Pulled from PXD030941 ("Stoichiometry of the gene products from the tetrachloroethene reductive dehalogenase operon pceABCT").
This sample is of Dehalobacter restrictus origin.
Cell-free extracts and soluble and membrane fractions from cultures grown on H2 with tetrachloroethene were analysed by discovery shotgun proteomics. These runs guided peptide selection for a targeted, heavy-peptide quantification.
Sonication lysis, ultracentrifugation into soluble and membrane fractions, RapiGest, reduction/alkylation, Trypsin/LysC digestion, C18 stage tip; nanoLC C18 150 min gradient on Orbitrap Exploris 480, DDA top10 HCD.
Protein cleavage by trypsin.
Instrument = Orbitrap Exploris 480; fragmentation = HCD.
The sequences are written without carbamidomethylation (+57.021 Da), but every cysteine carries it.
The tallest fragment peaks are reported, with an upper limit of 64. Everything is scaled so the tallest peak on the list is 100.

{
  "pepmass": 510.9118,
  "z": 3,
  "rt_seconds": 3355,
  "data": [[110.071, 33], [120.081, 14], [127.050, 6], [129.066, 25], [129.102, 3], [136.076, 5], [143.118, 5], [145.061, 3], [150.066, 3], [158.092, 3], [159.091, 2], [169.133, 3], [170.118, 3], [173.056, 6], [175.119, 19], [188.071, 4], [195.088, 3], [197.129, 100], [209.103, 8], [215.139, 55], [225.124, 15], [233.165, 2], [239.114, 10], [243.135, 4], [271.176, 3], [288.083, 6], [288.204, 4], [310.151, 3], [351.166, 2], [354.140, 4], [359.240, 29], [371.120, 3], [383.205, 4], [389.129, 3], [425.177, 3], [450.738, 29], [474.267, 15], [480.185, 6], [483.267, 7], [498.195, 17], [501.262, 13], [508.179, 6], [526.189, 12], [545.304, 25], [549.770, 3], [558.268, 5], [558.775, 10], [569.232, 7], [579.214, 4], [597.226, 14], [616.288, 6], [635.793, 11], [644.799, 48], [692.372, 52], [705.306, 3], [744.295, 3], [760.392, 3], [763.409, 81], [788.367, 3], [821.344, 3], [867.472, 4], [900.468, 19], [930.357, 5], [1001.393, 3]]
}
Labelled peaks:
mz,ion
110.071,immonium H
120.081,immonium F
145.061,internal-GD-CO
158.092,y1-NH3
173.056,internal-GD
175.119,y1
209.103,internal-HA
215.139,a2
225.124,b2-H2O
239.114,internal-TH
243.135,b2
271.176,y2-NH3
288.083,internal-GDD
288.204,y2
310.151,internal-THA
354.140,internal-DTH
359.240,y3
389.129,internal-GDDT
425.177,internal-DTHA
450.738,y8++
474.267,y4
501.262,y9++
545.304,y5
549.770,y10-H2O++
558.775,y10++
616.288,y11++
635.793,y12-H2O++
644.799,y12++
692.372,y6
763.409,y7
821.344,b8-H2O
900.468,y8
Sequence: EIGDDTHAFADALR
Confidence in the match: 0.99
Other contenders: none
Mods: none; Elemental formula: C65H99N19O24; Theoretical neutral mass: 1529.7110 Da; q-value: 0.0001; Order not shown by the fragments: E1-I2